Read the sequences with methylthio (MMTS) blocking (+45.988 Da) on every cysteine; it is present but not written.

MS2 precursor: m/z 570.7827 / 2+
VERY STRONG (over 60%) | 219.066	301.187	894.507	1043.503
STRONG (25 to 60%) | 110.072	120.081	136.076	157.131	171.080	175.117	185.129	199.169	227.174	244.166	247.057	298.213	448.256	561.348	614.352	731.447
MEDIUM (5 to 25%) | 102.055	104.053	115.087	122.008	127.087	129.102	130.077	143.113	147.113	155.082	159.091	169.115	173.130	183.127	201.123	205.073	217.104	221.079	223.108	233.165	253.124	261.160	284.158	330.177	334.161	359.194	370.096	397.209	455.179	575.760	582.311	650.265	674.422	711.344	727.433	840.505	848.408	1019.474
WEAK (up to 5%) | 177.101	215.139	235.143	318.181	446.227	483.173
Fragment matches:
F immonium: 120.081
GP-CO internal: 127.087
y1-H2O: 129.102
Y immonium: 136.076
y1: 147.113
GP internal: 155.082
IL internal: 227.174
LF-CO internal: 233.165
y2: 244.166
b2: 247.057
LF internal: 261.160
y3-NH3: 284.158
y3: 301.187
LFG internal: 318.181
y4: 448.256
CYGI internal: 483.173
y6: 674.422
y7: 731.447
y8: 894.507
y9: 1043.503
Putative peptide: PCYGILFGPK, confident
Formula: C54H81N11O12S2; Theoretical neutral mass: 1139.5508 Da; Explained intensity: 46%; Cleavages seen: 8 of 9; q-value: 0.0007; Protein: Cysteine-rich protein 2 (CRIP2, A0A8V0YI95); Protein's organism: Gallus gallus; Precursor neutral mass: 1139.551 Da; Stretches of unproven order: none

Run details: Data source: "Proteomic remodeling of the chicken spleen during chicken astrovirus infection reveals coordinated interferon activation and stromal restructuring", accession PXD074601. In terms of species, the sample is from Gallus gallus. The sample: strain: specific-pathogen-free White Leghorn; material: spleen; time: 4 days post-infection. Peptides were produced with trypsin as the protease. Acquisition was done on Q Exactive.